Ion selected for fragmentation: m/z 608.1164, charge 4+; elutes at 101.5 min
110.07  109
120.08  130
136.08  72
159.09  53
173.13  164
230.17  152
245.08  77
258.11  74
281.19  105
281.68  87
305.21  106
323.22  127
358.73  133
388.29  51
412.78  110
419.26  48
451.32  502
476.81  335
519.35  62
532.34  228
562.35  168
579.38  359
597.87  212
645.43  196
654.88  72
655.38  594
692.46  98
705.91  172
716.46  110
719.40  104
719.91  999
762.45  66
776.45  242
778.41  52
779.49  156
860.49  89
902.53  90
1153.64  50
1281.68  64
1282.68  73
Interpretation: [+304.2071]-SK[+304.2071]QLEDELVSLQK[+304.2071]
Conf.: 0.99
Competing matches: none found
Modifications: a TMTpro tag on the N-terminus, a TMTpro tag on K2 and a TMTpro tag on K13 | Elemental formula: C89[13C]21H188N20[15N]6O33 | Theoretical neutral mass: 2428.4359 Da | Mass error: +0.3 ppm | Intensity explained: 62% | Bond coverage: 10 of 12 | Species: Homo sapiens | Precursor neutral mass: 2428.436 Da | Stretches of unproven order: S1-K2, L4-E5
Peak identities: 451.32 y_1 +K[+304.2071], 579.38 y_2 +Q, 692.46 y_3 +L, 779.49 y_4 +S, 412.78 b_2^2 +[+304.2071]-SK[+304.2071], 476.81 b_3^2 +Q, 597.87 b_5^2 +LE, 655.38 b_6^2 +D, 719.91 b_7^2 +E, 776.45 b_8^2 +L, 562.35 y_2-NH3, 281.68 y_2-NH3^2, 860.49 b_10-H2O^2, 245.08 int. ED, 305.21 tag ion

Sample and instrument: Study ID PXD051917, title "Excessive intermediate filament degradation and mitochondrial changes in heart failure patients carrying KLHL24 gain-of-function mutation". In terms of species, the sample is from Homo sapiens. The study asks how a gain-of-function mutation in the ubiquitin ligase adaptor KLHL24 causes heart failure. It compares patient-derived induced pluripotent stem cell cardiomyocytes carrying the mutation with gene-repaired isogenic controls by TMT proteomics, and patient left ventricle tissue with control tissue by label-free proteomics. Proteins were digested with trypsin. The mass spectrometer used was Orbitrap Exploris 480, with HCD as the fragmentation method.